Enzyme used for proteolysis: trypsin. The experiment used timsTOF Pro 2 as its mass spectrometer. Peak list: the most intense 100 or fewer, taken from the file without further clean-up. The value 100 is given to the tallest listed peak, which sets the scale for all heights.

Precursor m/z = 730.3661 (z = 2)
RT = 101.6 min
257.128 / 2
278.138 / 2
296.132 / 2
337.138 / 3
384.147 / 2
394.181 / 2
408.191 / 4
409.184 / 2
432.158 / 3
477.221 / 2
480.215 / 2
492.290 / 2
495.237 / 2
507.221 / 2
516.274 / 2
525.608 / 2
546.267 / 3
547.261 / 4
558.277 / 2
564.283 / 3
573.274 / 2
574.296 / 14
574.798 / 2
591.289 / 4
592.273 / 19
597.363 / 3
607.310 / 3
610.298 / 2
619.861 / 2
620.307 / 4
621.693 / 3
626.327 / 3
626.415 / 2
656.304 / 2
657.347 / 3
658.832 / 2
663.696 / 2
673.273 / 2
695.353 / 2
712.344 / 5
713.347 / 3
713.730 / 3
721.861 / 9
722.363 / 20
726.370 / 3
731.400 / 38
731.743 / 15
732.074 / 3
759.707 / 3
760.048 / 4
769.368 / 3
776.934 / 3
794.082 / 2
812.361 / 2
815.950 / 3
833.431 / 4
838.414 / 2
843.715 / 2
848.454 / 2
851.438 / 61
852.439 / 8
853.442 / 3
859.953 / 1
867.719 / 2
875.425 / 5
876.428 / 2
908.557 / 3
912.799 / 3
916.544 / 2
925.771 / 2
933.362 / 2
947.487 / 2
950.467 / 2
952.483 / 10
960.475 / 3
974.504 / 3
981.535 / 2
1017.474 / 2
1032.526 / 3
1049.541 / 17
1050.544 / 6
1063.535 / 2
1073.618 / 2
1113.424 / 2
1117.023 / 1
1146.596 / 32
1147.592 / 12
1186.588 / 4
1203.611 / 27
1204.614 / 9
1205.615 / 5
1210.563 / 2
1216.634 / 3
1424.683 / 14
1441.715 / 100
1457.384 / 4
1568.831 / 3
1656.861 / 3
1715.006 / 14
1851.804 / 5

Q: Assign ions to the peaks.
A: y4 = 492.290, y5 = 607.310, y7 = 851.438, y8 = 952.483, y9 = 1049.541, y10 = 1146.596, y11 = 1203.611, b2 = 257.128, y7-H2O = 833.431, y9-NH3 = 1032.526, y9-H2O^2+ = 516.274, y11-NH3 = 1186.588, b3-H2O = 296.132, b6-H2O = 591.289, b6-NH3 = 592.273, b11-H2O = 1210.563, prec-NH3^2+ = 721.861, int(PFDF) = 507.221, int(PFDFL) = 620.307, y7 M+1 = 852.439, y7 M+2 = 853.442, y9 M+1 = 1050.544, y10 M+1 = 1147.592, y11 M+1 = 1204.614, y11 M+2 = 1205.615

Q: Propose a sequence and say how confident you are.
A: QQGPPTPFDFLGR [almost certain, 99%]